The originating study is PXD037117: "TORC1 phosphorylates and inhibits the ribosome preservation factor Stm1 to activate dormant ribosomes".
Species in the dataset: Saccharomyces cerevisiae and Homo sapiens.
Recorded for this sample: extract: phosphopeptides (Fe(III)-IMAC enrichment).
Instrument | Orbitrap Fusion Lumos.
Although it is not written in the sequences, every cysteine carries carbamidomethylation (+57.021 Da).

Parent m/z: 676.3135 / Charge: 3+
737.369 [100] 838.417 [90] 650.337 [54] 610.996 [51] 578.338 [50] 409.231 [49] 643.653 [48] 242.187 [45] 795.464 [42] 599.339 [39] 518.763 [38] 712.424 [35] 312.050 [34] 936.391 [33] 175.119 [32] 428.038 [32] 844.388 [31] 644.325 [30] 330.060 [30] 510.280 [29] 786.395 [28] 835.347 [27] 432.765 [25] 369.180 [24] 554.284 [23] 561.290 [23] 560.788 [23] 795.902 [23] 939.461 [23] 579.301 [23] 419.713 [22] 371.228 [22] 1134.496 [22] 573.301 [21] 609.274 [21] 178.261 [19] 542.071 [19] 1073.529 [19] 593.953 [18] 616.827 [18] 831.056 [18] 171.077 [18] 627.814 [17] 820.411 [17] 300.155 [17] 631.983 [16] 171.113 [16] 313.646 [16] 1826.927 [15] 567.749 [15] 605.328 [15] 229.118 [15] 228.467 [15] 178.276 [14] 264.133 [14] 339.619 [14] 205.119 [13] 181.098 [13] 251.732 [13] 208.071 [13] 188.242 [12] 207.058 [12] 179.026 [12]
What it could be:
1. LKEEVLT(+79.97)PTTSAS(+79.97)TPHR (confidence 90%)
2. LKEEVLT(+79.97)PTTSAST(+79.97)PHR (confidence 10%)
Same sequence; the site is what is uncertain.
Modified residues: phosphorylation on T7 and phosphorylation on S13; Precursor error: +0.6 ppm; Intensity explained: 54%; Order taken from the database: L1-K2, E4-V5, P8-T9, S11-S13, P15-H16
Peaks accounted for under the best match: y1 = 175.119; y3 = 409.231; y3++ = 205.119; y4 = 510.280; y7 = 835.347; y8 = 936.391; y10 = 1134.496; y10++ = 567.749; b2 = 242.187; b3 = 371.228; b5 = 599.339; b6 = 712.424; y5-H3PO4 = 579.301; y6-H3PO4 = 650.337; y7-H3PO4 = 737.369; y8-H3PO4 = 838.417; y8-H3PO4++ = 419.713; y9-H3PO4 = 939.461; y10-H3PO4++ = 518.763; y11-H3PO4++ = 609.274; y15-H3PO4++ = 844.388; b7-H3PO4 = 795.464; b9-H2O = 1073.529; precursor-H3PO4+++ = 643.653; int EV = 229.118; int PTT = 300.155